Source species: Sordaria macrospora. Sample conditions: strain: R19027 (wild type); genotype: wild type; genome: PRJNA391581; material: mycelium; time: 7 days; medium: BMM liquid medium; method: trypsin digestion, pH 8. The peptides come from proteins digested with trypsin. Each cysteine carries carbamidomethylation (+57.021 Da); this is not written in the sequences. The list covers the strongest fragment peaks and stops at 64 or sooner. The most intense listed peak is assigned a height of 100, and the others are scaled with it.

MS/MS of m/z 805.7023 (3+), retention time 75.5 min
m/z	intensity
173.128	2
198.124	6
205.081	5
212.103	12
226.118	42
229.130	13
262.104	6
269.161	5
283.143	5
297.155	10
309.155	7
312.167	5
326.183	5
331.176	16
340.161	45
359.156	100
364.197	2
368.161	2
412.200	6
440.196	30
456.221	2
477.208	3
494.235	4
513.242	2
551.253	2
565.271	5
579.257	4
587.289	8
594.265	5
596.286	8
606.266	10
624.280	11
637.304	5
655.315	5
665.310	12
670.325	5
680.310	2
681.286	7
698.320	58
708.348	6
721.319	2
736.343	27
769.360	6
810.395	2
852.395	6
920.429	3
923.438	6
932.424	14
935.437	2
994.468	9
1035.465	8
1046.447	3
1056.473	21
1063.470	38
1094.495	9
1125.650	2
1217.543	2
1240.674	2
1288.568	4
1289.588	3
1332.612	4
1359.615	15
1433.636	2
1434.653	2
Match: FYGAGGAPPGGMPGAAPGGFPGGQPGAD [strong, 90%]
Modified residues: none
Chemical formula: C108H151N29O33S
Monoisotopic mass: 2414.0750 Da
Error: +4.2 ppm
Explained intensity: 70%
Cleavages seen: 11 of 27
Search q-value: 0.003
Protein match: Heat shock protein 70 (SMACR_08900, A0A8S8ZGZ7)
Residues: 609-636
Species: Sordaria macrospora
Observed mass: 2414.085 Da
Peptide ends: one end was not made by the enzyme
Ion assignments:
173.128	2	?
198.124	6	int. QP-CO
205.081	5	y2
212.103	12	int. PGG
226.118	42	int. QP
229.130	13	?
262.104	6	y3
269.161	5	?
283.143	5	a2
297.155	10	int. PGAA
309.155	7	int. PPGG
312.167	5	?
326.183	5	?
331.176	16	?
340.161	45	a3
359.156	100	y4
364.197	2	?
368.161	2	b3
412.200	6	?
440.196	30	int. PPGGM
456.221	2	int. PGGFP
477.208	3	?
494.235	4	int. PGGQPG
513.242	2	int. PGGFPG
551.253	2	?
565.271	5	?
579.257	4	?
587.289	8	?
594.265	5	?
596.286	8	a7
606.266	10	b7-H2O
624.280	11	b7
637.304	5	?
655.315	5	?
665.310	12	?
670.325	5	?
680.310	2	y8-H2O
681.286	7	y8-NH3
698.320	58	y8
708.348	6	?
721.319	2	?
736.343	27	?
769.360	6	?
810.395	2	?
852.395	6	?
920.429	3	?
923.438	6	?
932.424	14	b11
935.437	2	?
994.468	9	?
1035.465	8	a12
1046.447	3	?
1056.473	21	y12
1063.470	38	b12
1094.495	9	?
1125.650	2	?
1217.543	2	b14
1240.674	2	?
1288.568	4	b15
1289.588	3	?
1332.612	4	?
1359.615	15	b16
1433.636	2	?
1434.653	2	?